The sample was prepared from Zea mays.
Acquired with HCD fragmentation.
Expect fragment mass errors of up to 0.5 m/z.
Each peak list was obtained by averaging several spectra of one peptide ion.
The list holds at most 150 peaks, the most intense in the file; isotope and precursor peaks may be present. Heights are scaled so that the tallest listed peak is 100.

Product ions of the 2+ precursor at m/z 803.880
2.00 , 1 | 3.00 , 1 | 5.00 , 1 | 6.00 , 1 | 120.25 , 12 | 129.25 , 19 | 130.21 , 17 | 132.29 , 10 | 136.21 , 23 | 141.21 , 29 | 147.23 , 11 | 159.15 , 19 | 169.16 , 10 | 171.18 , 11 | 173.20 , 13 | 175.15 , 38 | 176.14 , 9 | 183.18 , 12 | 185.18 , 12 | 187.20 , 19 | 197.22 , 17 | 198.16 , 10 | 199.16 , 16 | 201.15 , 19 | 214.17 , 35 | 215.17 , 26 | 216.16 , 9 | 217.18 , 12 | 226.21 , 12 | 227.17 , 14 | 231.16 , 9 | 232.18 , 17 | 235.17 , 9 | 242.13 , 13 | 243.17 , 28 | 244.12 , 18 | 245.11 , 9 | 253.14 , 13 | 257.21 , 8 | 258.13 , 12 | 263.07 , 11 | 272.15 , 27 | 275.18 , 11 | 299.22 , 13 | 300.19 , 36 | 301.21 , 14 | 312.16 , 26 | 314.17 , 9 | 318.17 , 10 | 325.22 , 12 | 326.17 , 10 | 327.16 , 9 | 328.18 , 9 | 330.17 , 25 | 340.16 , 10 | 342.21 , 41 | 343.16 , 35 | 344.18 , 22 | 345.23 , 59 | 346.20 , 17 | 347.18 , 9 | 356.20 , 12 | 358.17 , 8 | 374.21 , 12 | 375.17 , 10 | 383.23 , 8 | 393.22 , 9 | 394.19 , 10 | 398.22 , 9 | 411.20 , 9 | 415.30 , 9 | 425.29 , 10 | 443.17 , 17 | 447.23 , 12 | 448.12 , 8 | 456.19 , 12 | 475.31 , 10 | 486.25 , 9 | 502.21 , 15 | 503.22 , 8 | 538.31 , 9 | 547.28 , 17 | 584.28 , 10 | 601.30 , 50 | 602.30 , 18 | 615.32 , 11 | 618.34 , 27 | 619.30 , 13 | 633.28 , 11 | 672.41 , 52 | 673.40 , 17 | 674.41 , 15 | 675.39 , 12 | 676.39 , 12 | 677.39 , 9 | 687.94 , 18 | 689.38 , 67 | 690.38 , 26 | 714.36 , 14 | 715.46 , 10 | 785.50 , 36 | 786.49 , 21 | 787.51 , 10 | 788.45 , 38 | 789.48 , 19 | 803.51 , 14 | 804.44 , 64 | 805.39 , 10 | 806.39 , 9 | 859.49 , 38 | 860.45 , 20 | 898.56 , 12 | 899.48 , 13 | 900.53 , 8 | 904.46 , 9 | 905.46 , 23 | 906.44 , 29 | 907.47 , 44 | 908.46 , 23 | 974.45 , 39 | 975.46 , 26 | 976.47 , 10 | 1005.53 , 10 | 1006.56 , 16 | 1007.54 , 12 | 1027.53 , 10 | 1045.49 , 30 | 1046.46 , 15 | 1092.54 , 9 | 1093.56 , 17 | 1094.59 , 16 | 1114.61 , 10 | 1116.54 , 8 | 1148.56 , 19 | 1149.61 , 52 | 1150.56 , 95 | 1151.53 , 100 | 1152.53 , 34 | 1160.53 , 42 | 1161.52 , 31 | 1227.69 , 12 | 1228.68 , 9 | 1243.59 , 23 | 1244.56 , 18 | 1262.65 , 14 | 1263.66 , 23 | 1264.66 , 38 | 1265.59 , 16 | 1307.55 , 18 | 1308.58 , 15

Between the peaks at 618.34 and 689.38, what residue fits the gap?
A difference of 71.04 is observed; it matches alanine (A), residue mass 71.04.

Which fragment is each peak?
y_1: 175.15
y_2: 232.18
y_3: 345.23
y_5: 547.28
y_6: 618.34
y_7: 689.38
y_8: 788.45
y_9: 859.49
y_10: 974.45
y_11: 1045.49
y_12: 1160.53
y_13: 1307.55
b_2: 300.19
b_3: 447.23
b_5: 633.28
b_12: 1262.65
y_2-H2O: 214.17
y_6-NH3: 601.30
y_11-H2O: 1027.53
b_5-H2O: 615.32
a_2: 272.15
immonium W: 159.15
y_6-NH3 iso1: 602.30
y_6 iso1: 619.30
y_7 iso1: 690.38
y_8 iso1: 789.48
y_9 iso1: 860.45
y_10 iso1: 975.46
y_11 iso1: 1046.46
y_12 iso1: 1161.52
y_13 iso1: 1308.58

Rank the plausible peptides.
#1 LWM[Oxidation]DADAVAASDIGR (99%)

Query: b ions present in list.
b2, b3, b5 and b12.

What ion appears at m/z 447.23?
At m/z 447.23 the ion is b_3, which denotes the first 3 residues (LWM), charge 1+.